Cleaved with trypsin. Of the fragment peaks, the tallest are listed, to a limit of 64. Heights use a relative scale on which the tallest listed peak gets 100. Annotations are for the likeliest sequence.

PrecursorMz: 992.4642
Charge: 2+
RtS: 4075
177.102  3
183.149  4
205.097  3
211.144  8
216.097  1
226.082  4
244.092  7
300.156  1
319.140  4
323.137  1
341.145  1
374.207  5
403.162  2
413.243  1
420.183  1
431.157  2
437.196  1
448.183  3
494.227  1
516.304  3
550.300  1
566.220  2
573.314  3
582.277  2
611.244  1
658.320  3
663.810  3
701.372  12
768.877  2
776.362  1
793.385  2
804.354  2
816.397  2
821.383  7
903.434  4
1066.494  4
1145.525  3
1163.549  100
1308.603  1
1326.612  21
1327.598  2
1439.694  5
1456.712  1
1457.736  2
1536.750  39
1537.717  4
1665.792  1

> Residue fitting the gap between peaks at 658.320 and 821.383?
For a gap of 163.063, the match is tyrosine (Y), with residue mass 163.063.

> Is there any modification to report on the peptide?
Modifications to report: none.

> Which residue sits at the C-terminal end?
It is arginine (R).

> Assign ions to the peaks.
573.314: y5+ | 701.372: y6+ +Q | 816.397: y7+ +D | 903.434: y8+ +S | 1066.494: y9+ +Y | 1163.549: y10+ +P | 582.277: y10++ | 1326.612: y11+ +Y | 663.810: y11++ | 1439.694: y12+ +L | 1536.750: y13+ +P | 768.877: y13++ | 1665.792: y14+ +E | 205.097: b2+ +GF | 319.140: b3+ +N | 448.183: b4+ +E | 658.320: b6+ +PL | 821.383: b7+ +Y | 1308.603: y11-H2O+ | 431.157: b4-NH3+ | 804.354: b7-NH3+ | 177.102: a2+ | 793.385: a7+ | 183.149: int. PL-CO | 211.144: int. PL | 216.097: int. NE-CO | 226.082: int. NE-H2O | 244.092: int. NE | 323.137: int. NEP-H2O | 341.145: int. NEP | 374.207: int. PLY

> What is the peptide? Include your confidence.
GFNEPLYPYSDQGPPFR [99%]